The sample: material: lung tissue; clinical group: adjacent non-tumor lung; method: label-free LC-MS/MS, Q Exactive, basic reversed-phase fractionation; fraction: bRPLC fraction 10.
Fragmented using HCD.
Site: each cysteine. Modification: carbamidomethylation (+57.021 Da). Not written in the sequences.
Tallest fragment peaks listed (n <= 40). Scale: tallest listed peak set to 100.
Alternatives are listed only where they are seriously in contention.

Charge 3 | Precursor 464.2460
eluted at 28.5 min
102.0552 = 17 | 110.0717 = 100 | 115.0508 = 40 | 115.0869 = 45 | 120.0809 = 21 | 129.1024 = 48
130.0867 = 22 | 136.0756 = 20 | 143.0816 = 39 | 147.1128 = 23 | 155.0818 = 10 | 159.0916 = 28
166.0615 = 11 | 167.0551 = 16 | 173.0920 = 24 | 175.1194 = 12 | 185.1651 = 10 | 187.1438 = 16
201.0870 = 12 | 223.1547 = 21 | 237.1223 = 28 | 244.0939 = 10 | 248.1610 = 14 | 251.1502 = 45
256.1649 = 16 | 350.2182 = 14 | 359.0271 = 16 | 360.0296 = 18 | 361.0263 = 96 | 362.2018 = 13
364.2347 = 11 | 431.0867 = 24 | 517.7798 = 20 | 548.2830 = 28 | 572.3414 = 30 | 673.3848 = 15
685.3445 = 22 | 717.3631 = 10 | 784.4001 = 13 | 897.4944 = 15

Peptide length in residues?
11 amino acid residues.

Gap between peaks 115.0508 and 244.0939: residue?
It works out to 129.0431, which fits glutamate (E) (residue mass 129.0426).

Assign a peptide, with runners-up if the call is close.
1. (carb)-AELHLVHWNTK (0.99)

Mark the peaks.
imm(E) at 102.0552, imm(H) at 110.0717, b1 at 115.0508, y1-H2O at 129.1024, y1-NH3 at 130.0867, y1 at 147.1128, imm(W) at 159.0916, y3-NH3^2 at 173.0920, b2 at 244.0939, y2 at 248.1610, internal HLV at 350.2182, y3 at 362.2018, internal LHL at 364.2347, y8^2 at 517.7798, y4 at 548.2830, y5 at 685.3445, y6 at 784.4001, y7 at 897.4944

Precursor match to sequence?
The m/z should be 464.2457 in theory, so the error is +0.6 ppm.

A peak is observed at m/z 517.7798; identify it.
You are looking at y8^2 at m/z 517.7798, which corresponds to the last 8 residues (HLVHWNTK), charge 2+.

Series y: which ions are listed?
y1, y2, y3, y4, y5, y6, y7 and y8.